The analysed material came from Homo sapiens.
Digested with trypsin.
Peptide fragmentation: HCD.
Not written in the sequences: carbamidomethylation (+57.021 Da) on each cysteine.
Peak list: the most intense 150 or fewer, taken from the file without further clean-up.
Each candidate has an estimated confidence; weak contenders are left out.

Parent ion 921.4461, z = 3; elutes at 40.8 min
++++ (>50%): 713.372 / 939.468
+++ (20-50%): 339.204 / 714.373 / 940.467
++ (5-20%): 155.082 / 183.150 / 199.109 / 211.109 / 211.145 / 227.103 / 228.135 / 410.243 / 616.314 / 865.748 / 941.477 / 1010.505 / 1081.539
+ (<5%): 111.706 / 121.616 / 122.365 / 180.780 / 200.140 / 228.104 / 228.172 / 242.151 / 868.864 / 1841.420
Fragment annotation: 155.082 int(PG); 183.150 int(PL-CO); 199.109 int(PE-CO); 200.140 a2; 211.109 b2-NH3; 211.145 int(PL); 227.103 int(PE); 228.135 b2; 242.151 int(LQ); 339.204 int(LQP); 410.243 int(ALQP); 616.314 y6; 713.372 y7; 714.373 y7 isotope; 939.468 y9; 940.467 y9 isotope; 941.477 y9 2nd isotope; 1010.505 y10; 1081.539 y11
What it could be: {"NLDPENGSGM[Oxidation]ALQPLQAAPEPGAQGQR": "60%"}